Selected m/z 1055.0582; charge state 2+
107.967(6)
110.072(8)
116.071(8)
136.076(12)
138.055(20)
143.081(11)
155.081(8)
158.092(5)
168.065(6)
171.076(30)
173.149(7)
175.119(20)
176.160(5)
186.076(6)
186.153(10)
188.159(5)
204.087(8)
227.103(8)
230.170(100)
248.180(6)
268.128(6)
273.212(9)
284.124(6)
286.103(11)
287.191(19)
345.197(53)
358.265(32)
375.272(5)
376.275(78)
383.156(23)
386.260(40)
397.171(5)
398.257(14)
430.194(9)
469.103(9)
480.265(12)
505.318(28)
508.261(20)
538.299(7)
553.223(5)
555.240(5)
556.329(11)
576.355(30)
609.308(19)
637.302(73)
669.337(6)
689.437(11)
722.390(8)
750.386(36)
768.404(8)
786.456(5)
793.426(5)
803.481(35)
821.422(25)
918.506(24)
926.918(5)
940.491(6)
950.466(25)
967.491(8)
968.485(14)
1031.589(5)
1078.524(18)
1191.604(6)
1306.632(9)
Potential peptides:
#1 [+229.1629]-DYELAEQLDNIAEK[+229.1629] (0.99)
Molecular formula: C87[13C]8H151N19[15N]2O32; Theoretical neutral mass: 2108.1043 Da; Share of listed intensity explained: 62%; Cleavages seen: 13 of 13; From protein: Collagen alpha-3(VI) chain (COL6A3, P12111); Protein positions: 2014-2027; Measured neutral mass: 2108.102 Da; Order taken from the database: none
Explained peaks:
107.967(6) = ?
110.072(8) = ?
116.071(8) = ?
136.076(12) = imm(Y)
138.055(20) = ?
143.081(11) = ?
155.081(8) = ?
158.092(5) = ?
168.065(6) = ?
171.076(30) = ?
173.149(7) = ?
175.119(20) = ?
176.160(5) = ?
186.076(6) = ?
186.153(10) = ?
188.159(5) = ?
204.087(8) = ?
227.103(8) = ?
230.170(100) = cleaved tag
248.180(6) = ?
268.128(6) = ?
273.212(9) = ?
284.124(6) = ?
286.103(11) = ?
287.191(19) = ?
345.197(53) = b1
358.265(32) = y1-H2O
375.272(5) = ?
376.275(78) = y1
383.156(23) = ?
386.260(40) = ?
397.171(5) = ?
398.257(14) = ?
430.194(9) = ?
469.103(9) = ?
480.265(12) = a2
505.318(28) = y2
508.261(20) = b2
538.299(7) = ?
553.223(5) = ?
555.240(5) = ?
556.329(11) = ?
576.355(30) = y3
609.308(19) = a3
637.302(73) = b3
669.337(6) = ?
689.437(11) = y4
722.390(8) = a4
750.386(36) = b4
768.404(8) = ?
786.456(5) = y5-NH3
793.426(5) = a5
803.481(35) = y5
821.422(25) = b5
918.506(24) = y6
926.918(5) = ?
940.491(6) = ?
950.466(25) = b6
967.491(8) = ?
968.485(14) = ?
1031.589(5) = y7
1078.524(18) = b7
1191.604(6) = b8
1306.632(9) = b9

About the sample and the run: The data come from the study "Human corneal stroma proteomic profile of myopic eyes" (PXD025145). Taxon: Homo sapiens. Digestion enzyme: trypsin. The measurements used Q Exactive as the mass spectrometer and HCD for fragmentation.